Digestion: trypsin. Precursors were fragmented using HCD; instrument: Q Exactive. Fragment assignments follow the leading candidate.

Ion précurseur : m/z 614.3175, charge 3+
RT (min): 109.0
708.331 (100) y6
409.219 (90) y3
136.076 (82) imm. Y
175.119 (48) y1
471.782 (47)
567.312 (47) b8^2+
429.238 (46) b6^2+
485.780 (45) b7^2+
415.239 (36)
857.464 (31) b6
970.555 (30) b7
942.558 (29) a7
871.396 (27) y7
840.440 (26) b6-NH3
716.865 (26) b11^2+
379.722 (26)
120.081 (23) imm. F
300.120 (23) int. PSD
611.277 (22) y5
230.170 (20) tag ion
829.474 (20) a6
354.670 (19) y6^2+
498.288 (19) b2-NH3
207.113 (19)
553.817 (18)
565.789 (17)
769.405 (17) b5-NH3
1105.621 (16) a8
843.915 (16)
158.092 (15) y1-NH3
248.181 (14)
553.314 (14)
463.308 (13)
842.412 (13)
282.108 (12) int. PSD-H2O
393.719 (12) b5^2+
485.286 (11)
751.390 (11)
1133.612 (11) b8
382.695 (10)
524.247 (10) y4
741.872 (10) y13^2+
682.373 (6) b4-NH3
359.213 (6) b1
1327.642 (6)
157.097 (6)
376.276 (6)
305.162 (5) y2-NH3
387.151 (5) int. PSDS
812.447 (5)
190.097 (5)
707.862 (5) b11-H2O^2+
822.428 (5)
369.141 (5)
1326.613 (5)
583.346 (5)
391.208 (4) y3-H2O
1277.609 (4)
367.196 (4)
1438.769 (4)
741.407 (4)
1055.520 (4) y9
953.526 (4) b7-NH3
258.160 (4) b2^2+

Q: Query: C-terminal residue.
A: Arginine (R)

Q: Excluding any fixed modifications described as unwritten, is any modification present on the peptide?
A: Yes, the peptide bears a TMT 6/10/11-plex tag on the N-terminus.

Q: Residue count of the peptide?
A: The peptide has 14 residues.

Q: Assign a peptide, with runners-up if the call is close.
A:
#1 [+229.1629]-ERPSSAIYPSDSFR 0.99

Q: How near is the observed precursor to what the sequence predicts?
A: The error is -0.6 ppm, given a calculated m/z of 614.3179.

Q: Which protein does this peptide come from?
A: Rho guanine nucleotide exchange factor 2 (ARHGEF2, Q92974), residues 118 to 131.

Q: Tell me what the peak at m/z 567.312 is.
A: m/z 567.312 is b8^2+: the first 8 residues (ERPSSAIY), charge 2+.